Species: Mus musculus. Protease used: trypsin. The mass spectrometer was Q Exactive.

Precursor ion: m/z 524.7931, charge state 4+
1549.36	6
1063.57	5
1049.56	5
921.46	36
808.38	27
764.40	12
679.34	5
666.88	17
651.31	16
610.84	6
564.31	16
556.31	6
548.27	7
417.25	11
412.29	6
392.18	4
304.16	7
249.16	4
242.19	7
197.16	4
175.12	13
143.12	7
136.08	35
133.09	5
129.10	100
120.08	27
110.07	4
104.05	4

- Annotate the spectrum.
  [(175.12, "y1 +R"), (304.16, "y2 +E"), (417.25, "y3 +L"), (564.31, "y4 +F"), (679.34, "y5 +D"), (808.38, "y6 +E"), (921.46, "y7 +I"), (1049.56, "y8 +K"), (666.88, "y11^2 +LGL"), (651.31, "b5"), (764.40, "b6 +I"), (242.19, "int KL"), (392.18, "int LDY"), (412.29, "int LGLK"), (104.05, "Imm-M"), (120.08, "Imm-F"), (136.08, "Imm-Y")]

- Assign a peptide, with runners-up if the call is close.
  MKLDYILGLKIEDFLER
Conf.: very strong

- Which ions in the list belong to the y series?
  y1, y2, y3, y4, y5, y6, y7, y8 and y11.

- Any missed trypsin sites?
  2, on the C-terminal side of K2 and K10.

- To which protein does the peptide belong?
  Small ribosomal subunit protein uS4 (Rps9, Q6ZWN5), residues 92 to 108.